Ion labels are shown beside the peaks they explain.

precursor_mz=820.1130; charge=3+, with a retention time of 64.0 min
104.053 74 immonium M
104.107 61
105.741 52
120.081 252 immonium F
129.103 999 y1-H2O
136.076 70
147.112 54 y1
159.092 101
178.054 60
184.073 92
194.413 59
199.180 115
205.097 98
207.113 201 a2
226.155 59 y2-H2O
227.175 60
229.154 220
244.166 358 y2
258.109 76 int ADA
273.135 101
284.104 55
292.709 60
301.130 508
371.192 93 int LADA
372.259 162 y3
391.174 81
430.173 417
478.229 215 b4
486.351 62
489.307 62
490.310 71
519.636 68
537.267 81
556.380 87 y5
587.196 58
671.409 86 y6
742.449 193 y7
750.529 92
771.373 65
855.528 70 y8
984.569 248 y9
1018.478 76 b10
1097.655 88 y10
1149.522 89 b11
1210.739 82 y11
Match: SFKDPSLADGMVILELADAIKPK (almost certain)
Mods: none; Formula: C111H184N26O34S; Cleavages seen: 13 of 22; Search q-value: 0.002; Observed mass: 2457.317 Da; Residues whose order the peaks leave open: S1-D4, P5-G10, A19-I20

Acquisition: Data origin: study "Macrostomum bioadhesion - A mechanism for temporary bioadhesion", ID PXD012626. Sample origin: Macrostomum lignano. Sample details: strain: DV1; material: tail tissue; extract: deglycosylated. Enzyme used for proteolysis: trypsin. Instrument: Q Exactive, HCD.